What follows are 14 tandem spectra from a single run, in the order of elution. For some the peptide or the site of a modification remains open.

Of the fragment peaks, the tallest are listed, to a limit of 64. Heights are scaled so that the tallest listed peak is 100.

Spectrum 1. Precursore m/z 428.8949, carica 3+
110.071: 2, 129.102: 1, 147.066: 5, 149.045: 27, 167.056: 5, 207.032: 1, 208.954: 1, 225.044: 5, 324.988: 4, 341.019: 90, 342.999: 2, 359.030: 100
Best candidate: none found
Observed mass: 1283.663 Da

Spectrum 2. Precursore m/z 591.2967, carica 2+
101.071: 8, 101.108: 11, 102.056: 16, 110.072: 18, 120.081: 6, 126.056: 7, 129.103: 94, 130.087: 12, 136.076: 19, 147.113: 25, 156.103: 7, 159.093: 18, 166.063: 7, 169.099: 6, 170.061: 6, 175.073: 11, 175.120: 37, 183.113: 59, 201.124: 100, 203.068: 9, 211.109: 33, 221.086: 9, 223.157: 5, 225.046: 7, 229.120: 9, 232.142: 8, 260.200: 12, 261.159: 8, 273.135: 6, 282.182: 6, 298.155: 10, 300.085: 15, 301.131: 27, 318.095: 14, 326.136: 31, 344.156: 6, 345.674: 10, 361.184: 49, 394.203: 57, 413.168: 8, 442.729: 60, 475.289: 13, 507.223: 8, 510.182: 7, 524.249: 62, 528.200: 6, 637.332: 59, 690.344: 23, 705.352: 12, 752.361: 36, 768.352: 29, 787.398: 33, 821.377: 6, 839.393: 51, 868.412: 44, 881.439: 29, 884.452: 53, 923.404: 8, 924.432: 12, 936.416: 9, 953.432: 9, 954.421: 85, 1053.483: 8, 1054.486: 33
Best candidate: unknown
Observed mass: 1180.579 Da

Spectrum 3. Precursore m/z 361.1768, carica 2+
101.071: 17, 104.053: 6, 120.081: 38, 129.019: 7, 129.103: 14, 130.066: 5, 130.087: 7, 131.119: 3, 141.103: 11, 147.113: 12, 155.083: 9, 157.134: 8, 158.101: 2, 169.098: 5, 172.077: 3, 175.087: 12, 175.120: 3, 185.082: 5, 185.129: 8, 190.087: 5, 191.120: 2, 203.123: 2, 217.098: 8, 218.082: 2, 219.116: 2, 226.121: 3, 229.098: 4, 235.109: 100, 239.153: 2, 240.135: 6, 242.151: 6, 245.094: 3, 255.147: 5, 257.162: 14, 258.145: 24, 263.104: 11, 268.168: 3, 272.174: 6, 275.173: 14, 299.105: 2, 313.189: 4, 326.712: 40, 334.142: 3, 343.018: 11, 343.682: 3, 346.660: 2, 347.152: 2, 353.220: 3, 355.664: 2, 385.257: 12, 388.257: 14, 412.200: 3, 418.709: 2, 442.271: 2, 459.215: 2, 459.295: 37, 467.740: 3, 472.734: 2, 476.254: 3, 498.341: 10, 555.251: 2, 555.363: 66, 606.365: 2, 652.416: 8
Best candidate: not identified
Observed mass: 720.339 Da

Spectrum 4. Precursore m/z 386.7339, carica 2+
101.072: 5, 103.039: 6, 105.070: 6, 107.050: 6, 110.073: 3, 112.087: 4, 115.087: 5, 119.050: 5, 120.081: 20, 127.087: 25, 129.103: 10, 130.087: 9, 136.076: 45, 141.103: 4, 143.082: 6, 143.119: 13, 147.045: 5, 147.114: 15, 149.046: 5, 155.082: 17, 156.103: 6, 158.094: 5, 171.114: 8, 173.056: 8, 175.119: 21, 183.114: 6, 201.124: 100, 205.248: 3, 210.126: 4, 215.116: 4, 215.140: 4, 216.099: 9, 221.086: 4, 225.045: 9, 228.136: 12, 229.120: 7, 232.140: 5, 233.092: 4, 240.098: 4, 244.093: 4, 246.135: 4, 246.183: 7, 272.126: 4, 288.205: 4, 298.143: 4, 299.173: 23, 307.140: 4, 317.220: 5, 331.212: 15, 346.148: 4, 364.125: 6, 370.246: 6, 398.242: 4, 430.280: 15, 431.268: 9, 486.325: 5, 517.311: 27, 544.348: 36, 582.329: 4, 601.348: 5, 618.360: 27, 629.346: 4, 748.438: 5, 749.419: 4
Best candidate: DILNAVK (prob. 0.80)
Observed mass: 771.453 Da
What each peak is:
147.114 y1
246.183 y2
317.220 y3
431.268 y4
544.348 y5
229.120 b2
129.103 y1-H2O
130.087 y1-NH3
201.124 a2
299.173 internal-LNA
398.242 internal-LNAV

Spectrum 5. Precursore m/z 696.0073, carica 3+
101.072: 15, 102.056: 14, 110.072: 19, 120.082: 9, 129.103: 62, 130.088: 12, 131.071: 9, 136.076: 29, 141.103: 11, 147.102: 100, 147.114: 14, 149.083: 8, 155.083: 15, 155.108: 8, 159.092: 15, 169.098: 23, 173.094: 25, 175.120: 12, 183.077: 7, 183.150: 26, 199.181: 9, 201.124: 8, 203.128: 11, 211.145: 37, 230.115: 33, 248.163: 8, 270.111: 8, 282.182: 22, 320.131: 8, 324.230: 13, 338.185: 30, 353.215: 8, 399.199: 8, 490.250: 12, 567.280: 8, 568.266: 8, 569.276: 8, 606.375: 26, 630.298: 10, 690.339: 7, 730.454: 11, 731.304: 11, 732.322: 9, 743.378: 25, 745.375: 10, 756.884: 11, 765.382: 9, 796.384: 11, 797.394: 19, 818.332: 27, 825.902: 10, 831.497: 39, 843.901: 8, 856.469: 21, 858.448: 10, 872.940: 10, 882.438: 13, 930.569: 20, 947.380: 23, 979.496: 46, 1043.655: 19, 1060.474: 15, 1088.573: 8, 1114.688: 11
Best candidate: none found
Observed mass: 2085.000 Da

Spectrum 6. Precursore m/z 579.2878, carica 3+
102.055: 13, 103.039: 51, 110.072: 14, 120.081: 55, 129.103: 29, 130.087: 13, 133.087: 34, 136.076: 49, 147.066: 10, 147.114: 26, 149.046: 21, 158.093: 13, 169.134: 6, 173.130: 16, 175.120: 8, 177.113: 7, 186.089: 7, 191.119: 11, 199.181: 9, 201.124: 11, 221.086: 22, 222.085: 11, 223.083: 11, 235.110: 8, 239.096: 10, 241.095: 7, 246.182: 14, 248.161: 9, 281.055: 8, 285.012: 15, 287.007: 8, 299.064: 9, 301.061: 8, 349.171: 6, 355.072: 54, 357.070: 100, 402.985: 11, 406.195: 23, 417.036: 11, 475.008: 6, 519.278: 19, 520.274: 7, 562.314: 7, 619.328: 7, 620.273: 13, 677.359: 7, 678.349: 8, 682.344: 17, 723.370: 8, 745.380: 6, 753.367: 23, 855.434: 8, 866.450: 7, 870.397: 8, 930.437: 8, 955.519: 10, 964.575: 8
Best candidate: unknown
Observed mass: 1734.842 Da

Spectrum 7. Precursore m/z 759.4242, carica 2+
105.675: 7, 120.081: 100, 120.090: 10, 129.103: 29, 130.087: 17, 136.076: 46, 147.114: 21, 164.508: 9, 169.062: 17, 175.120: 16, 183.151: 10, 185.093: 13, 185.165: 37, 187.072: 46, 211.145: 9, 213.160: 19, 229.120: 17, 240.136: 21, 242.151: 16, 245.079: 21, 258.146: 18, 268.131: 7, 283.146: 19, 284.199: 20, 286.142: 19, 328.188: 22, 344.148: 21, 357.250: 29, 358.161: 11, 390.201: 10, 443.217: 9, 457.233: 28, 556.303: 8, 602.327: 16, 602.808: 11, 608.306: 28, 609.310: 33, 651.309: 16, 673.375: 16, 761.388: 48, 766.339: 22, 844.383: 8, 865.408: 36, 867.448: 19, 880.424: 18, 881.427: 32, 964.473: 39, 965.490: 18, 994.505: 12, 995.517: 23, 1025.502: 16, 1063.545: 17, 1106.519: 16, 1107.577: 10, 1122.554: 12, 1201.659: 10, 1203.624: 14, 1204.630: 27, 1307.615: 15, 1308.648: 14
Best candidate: no reliable match
Observed mass: 1516.834 Da

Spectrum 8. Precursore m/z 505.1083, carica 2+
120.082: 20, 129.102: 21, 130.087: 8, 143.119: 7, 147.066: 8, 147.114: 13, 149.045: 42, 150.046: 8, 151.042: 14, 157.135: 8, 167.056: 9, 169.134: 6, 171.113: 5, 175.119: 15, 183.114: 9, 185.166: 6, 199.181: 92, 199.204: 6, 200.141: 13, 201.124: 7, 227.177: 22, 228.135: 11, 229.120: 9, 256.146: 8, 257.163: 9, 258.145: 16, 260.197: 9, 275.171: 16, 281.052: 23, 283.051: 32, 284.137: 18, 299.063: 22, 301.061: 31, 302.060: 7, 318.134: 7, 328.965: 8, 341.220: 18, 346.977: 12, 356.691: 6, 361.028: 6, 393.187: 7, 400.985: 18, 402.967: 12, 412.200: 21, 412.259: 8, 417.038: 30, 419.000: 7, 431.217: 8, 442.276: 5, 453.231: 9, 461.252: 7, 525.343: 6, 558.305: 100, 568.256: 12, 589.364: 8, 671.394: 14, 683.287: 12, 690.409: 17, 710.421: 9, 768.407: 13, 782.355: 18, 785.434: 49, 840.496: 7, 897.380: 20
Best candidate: unknown
Observed mass: 1008.202 Da
Several fragments fit a peptide of similar m/z: LDVDDFMR [z=2] - y1 175.119, b2 229.120, y3 453.231, y4 568.256, y5 683.287, y6 782.355, y7 897.380

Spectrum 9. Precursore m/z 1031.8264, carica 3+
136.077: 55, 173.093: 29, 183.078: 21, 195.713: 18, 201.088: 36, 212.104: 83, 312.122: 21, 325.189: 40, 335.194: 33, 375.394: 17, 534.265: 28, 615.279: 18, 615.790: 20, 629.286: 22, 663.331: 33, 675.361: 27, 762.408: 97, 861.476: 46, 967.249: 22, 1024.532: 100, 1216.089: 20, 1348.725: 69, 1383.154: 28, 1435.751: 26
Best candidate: unassigned
Observed mass: 3092.457 Da

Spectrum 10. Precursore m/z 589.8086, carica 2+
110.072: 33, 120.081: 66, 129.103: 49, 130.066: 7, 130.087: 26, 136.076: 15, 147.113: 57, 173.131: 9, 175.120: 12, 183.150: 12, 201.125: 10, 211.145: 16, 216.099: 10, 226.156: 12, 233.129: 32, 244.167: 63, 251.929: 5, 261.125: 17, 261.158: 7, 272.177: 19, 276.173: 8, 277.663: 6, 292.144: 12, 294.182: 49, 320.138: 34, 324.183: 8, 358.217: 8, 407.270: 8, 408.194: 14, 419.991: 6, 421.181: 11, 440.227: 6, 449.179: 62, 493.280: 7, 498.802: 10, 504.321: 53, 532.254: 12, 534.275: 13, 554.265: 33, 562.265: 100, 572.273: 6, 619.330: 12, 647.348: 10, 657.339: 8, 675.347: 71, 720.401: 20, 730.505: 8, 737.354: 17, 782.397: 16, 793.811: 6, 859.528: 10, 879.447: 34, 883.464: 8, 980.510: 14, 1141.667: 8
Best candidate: no peptide assigned
Observed mass: 1177.603 Da

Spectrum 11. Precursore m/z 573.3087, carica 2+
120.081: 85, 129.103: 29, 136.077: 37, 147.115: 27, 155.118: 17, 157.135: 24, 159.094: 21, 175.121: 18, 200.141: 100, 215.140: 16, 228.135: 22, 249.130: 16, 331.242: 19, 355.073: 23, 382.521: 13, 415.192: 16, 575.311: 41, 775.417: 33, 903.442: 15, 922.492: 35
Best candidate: unassigned
Observed mass: 1144.603 Da

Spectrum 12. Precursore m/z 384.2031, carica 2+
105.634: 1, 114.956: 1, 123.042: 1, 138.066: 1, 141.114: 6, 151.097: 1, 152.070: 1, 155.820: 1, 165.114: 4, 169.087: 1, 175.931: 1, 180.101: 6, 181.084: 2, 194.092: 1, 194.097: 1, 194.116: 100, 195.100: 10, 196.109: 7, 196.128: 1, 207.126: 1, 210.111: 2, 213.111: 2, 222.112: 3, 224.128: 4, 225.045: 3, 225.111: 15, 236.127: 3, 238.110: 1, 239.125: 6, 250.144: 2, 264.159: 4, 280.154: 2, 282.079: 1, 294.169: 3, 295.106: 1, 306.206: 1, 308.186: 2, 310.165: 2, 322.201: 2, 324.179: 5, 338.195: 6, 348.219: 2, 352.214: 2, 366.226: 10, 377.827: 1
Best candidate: not identified
Observed mass: 766.392 Da

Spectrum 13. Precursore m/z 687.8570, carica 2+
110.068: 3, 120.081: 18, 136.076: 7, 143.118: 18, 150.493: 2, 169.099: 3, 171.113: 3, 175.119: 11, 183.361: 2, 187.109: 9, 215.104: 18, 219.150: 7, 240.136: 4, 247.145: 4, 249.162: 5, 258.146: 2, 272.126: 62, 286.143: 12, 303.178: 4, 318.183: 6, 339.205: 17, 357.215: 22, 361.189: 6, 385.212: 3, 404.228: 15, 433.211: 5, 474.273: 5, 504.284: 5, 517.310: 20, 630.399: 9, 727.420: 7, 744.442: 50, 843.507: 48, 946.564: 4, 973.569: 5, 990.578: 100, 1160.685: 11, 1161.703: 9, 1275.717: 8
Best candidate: DVDSDVNVSRLR (prob. 0.65)
Observed mass: 1373.699 Da
What each peak is:
175.119 y1
630.399 y5
744.442 y6
843.507 y7
215.104 b2
727.420 y6-NH3
187.109 a2

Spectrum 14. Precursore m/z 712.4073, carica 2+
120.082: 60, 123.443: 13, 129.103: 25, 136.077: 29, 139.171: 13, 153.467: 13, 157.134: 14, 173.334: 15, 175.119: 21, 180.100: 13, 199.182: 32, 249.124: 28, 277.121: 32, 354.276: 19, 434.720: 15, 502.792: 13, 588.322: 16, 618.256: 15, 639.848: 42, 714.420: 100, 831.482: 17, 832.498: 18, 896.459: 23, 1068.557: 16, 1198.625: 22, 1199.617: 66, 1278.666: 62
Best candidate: unassigned
Observed mass: 1422.800 Da

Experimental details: The origin of the sample is Saccharomyces cerevisiae. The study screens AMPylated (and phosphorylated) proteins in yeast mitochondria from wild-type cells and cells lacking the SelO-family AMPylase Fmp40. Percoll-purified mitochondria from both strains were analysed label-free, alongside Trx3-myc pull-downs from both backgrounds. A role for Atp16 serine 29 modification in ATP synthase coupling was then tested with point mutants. Protease for the digest: trypsin. MS2 fragmentation method: HCD.